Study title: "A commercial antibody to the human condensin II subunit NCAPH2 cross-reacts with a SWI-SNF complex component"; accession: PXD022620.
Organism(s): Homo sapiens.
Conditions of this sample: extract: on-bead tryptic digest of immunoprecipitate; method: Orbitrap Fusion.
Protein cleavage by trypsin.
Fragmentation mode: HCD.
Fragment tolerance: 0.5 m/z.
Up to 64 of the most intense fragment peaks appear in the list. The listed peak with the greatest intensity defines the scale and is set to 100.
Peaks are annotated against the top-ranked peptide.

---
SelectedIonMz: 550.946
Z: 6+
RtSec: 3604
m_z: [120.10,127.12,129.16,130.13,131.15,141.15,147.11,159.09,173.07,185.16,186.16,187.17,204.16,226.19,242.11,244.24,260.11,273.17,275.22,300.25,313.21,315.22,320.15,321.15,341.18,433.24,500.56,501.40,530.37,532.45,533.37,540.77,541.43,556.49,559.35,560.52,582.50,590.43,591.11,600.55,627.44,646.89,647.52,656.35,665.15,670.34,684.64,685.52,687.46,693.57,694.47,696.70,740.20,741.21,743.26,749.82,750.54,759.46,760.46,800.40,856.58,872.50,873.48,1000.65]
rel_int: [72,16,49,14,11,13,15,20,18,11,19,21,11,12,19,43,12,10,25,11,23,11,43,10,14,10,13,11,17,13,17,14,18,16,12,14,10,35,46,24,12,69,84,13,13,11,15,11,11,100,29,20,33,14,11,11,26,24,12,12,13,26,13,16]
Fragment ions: 147.11 (y1), 244.24 (y2), 315.22 (y3), 530.37 (y5), 759.46 (y7), 872.50 (y8), 1000.65 (y9), 600.55 (y11++), 665.15 (y12++), 693.57 (y13++), 856.58 (y16++), 173.07 (b2), 320.15 (b3), 433.24 (b4), 560.52 (b10++), 129.16 (y1-H2O), 226.19 (y2-H2O), 533.37 (a5 or y15+++), 120.10 (immonium F), 760.46 (y7 M+1), 873.48 (y8 M+1)
Best candidate: N(deam)GFIQSLKDDPSQSANVLGEAQKLNDSQAPK
Probability: 98%
Molecular formula: C140H226N40O52
Monoisotopic mass: 3299.6270 Da
Explained intensity: 40%
Backbone bonds with an ion: 15 of 30
Source protein: Immunoglobulin G-binding protein A (spa, P38507)
Species: Staphylococcus aureus